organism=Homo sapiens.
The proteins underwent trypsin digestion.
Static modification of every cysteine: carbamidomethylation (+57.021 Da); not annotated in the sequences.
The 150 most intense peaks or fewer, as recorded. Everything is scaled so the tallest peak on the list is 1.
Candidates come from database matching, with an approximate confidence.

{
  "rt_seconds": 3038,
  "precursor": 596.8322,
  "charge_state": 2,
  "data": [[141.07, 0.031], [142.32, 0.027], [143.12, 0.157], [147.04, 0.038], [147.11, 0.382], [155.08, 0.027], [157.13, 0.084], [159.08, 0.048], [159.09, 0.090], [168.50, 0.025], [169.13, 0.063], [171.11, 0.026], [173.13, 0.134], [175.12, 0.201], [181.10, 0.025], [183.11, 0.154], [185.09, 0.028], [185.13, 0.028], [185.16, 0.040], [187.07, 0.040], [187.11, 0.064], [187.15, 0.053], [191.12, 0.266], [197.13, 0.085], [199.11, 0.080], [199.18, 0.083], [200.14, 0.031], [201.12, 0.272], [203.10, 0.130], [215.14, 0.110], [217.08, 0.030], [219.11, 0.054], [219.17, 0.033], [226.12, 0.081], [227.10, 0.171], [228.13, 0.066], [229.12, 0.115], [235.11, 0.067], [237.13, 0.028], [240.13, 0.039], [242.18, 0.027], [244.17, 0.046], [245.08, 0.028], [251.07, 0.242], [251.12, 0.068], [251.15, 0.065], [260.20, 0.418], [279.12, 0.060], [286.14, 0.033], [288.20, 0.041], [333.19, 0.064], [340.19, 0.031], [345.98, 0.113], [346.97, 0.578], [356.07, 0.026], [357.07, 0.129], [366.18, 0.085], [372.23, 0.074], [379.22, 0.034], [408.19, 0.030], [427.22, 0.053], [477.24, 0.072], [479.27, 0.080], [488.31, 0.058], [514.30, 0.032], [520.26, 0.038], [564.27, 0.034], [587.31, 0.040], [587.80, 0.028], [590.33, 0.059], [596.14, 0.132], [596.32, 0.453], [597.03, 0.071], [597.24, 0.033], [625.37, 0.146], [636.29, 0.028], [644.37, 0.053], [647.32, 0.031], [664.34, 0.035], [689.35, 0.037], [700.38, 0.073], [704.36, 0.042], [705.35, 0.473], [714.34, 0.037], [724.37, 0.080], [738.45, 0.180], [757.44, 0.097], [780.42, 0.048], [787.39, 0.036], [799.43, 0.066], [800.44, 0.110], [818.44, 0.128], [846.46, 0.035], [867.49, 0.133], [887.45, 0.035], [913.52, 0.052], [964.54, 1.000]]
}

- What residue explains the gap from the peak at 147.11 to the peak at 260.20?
  Spacing 113.09 -> leucine or isoleucine (L/I), residue mass 113.08.

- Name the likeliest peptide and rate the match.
  1. LDPELHLDIK - very high

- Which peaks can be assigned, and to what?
  - 147.11: y1
- 201.12: a2
- 229.12: b2
- 242.18: y2-H2O
- 260.20: y2
- 340.19: int(PEL)
- 366.18: int(HLD)
- 477.24: int(PELH)
- 488.31: y4
- 590.33: int(PELHL)
- 625.37: y5
- 705.35: b6
- 738.45: y6
- 818.44: b7
- 867.49: y7
- 964.54: y8

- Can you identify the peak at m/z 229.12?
  At m/z 229.12 the ion is b2, which denotes the first 2 residues (LD), charge 1+.

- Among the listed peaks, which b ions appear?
  b2, b6 and b7.

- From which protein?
  Interleukin enhancer-binding factor 2 (ILF2, Q12905), residues 187 to 196.

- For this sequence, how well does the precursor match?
  The m/z calculates to 596.8322, so the error is -0.1 ppm.